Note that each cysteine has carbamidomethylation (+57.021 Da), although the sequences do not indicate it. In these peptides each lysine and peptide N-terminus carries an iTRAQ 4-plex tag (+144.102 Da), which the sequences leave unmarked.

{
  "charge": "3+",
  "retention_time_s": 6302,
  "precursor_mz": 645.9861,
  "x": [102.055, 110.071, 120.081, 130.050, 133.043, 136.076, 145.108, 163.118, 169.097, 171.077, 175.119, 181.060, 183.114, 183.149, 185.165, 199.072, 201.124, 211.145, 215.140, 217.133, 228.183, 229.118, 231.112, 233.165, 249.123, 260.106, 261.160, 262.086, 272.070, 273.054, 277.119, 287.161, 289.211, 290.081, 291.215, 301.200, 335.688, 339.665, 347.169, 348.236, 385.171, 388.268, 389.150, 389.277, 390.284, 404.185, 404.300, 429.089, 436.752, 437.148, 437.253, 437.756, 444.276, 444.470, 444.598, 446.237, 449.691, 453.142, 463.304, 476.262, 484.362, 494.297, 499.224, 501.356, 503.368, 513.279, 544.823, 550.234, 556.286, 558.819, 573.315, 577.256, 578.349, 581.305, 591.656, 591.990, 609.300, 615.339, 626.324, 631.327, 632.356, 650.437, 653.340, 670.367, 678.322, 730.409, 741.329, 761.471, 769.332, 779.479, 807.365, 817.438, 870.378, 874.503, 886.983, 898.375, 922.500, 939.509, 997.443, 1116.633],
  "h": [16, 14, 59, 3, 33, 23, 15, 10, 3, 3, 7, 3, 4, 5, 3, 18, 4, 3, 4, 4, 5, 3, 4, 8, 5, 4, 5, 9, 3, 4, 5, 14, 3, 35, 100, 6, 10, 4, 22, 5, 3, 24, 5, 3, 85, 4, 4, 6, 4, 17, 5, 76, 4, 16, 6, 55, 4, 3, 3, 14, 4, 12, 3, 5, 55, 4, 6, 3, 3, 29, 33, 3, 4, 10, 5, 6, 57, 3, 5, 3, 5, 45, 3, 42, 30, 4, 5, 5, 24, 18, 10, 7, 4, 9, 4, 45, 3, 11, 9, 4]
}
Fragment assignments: 291.215 y1 | 390.284 y2 | 503.368 y3 | 650.437 y4 | 779.479 y5 | 939.509 y6 | 347.169 b2 | 446.237 b3 | 609.300 b4 | 769.332 b5 | 898.375 b6 | 997.443 b7 | 761.471 y5-H2O | 581.305 a4 | 870.378 a6 | 201.124 internal EV-CO | 229.118 internal EV | 233.165 internal FL-CO | 249.123 internal EF-CO | 260.106 internal VC | 261.160 internal FL | 262.086 internal CE-CO | 272.070 internal CE-H2O | 277.119 internal EF | 290.081 internal CE | 389.150 internal CEV | 437.148 internal CEF | 453.142 internal YCE | 550.234 internal CEFL | 102.055 Imm-E | 120.081 Imm-F | 133.043 Imm-C(cam) | 136.076 Imm-Y | 145.108 tag ion
Top candidate: SDVYCEVCEFLVK
How sure: secure, 99%
Lower-ranked matches: none found
Molecular formula: C80[13C]6H134N18[15N]2O26S2
Mass error: +0.2 ppm
Intensity explained: 58%
Backbone bonds with an ion: 11 of 12
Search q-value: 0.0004
Source protein: Prosaposin (PSAP, P07602)
Protein positions: 311-323
Precursor neutral mass: 1934.936 Da
Order not fixed by the main ion series: S1-D2
Likely interfering peptide: VKWGDIEFPPPFGR, 3+, precursor 645.03. Ions: 175.119 y1 | 476.262 y4 | 573.315 y5 | 670.367 y6 | 817.438 y7 | 874.503 b5 | 1116.633 b7

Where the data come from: Organism: Homo sapiens. Conditions of this sample: strain: HCT116; material: cells; health: colorectal cancer; itraq mix: metastatic clone (116, 117) vs non-metastatic parent clone (114, 115). The peptides result from digestion with trypsin. Mass spectrometer used: LTQ Orbitrap Velos.